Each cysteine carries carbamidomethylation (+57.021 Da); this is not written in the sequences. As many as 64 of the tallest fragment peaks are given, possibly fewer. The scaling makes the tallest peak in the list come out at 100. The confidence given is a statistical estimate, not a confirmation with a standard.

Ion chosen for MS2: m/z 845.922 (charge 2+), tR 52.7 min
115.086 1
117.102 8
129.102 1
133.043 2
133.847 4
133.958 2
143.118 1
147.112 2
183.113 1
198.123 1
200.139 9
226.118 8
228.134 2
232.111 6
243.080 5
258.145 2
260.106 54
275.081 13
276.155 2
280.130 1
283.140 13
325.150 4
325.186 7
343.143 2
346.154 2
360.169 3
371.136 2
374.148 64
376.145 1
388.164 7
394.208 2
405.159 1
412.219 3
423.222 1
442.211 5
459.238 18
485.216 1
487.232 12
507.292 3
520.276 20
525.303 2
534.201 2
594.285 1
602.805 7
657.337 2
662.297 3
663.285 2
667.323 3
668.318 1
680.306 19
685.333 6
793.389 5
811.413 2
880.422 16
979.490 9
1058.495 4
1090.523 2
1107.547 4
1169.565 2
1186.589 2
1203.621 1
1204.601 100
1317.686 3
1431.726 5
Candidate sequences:
- VCNIPQVSICPFQ[Deamidated]K	99%
Modifications: deamidation on Q13
Explained intensity: 85%
Bond coverage: 12 of 13
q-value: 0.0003
What each peak is: y1-H2O at 129.102, imm(C(cam)) at 133.043, y1 at 147.112, internal-PQ-CO at 198.123, internal-NI-CO at 200.139, internal-PQ at 226.118, internal-NI at 228.134, a2 at 232.111, y2-H2O at 258.145, b2 at 260.106, internal-CN at 275.081, y2 at 276.155, internal-NIP at 325.186, a3 at 346.154, b3 at 374.148, internal-CNI at 388.164, internal-CPF at 405.159, internal-PQVS at 412.219, y3 at 423.222, a4 at 459.238, internal-CNIP at 485.216, b4 at 487.232, y4 at 520.276, internal-PQVSI at 525.303, internal-CPFQ[Deamidated] at 534.201, y10-NH3++ at 594.285, y10++ at 602.805, y5-NH3 at 663.285, y5 at 680.306, internal-PQVSIC at 685.333, y6 at 793.389, b7 at 811.413, y7 at 880.422, y8 at 979.490, y9-NH3 at 1090.523, y9 at 1107.547, y10-H2O at 1186.589, y10 at 1204.601, y11 at 1317.686, y12 at 1431.726

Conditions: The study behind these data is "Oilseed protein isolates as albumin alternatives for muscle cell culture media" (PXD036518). The peptides come from proteins digested with trypsin. Run on Orbitrap Exploris 480, fragmented with HCD.